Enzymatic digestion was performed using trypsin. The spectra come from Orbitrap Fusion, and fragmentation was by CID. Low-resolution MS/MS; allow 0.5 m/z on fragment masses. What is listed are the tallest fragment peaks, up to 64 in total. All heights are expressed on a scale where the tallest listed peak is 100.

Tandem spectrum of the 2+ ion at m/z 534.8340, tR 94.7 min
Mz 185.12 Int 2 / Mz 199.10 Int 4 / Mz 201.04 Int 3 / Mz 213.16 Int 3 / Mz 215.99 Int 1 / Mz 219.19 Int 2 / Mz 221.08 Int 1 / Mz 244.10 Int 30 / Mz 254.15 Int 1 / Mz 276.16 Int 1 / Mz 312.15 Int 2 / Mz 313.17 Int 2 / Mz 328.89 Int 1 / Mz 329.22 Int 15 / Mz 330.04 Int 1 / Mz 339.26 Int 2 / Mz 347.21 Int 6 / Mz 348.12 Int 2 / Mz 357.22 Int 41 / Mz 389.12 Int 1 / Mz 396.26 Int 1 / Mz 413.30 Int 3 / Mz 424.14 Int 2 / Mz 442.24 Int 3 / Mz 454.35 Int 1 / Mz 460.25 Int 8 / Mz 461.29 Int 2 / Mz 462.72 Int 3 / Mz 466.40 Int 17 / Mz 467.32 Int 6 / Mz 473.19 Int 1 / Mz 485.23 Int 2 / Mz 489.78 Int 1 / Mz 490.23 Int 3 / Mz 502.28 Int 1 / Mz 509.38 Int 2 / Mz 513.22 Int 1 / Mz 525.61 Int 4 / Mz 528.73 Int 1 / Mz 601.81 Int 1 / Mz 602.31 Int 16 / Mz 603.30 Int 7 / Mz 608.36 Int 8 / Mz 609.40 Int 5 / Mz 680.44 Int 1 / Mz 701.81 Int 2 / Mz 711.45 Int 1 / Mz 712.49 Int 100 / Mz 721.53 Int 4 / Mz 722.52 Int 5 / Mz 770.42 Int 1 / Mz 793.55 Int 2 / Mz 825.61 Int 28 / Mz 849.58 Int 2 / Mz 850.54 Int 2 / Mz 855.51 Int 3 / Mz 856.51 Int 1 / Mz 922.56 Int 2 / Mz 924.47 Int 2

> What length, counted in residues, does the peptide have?
A total of 10 residues.

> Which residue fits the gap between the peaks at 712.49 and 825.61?
The two peaks differ by 113.12; this matches leucine or isoleucine (L/I), residue mass 113.08.

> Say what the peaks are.
y6 712.49 | y7 +I 825.61 | y7(2+) 413.30 | b3 +SGV 244.10 | b4 +I 357.22 | a4 329.22

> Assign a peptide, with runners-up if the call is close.
SGVIPLLLEK
Confidence in the match: secure

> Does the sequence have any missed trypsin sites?
No.

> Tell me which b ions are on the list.
b3 and b4.

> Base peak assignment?
Peak m/z 712.49 -> y6: the last 6 residues (PLLLEK), charge 1+.

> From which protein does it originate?
Uncharacterized protein (AB1Y20_003340, A0AB34JDD2), residues 121 to 130.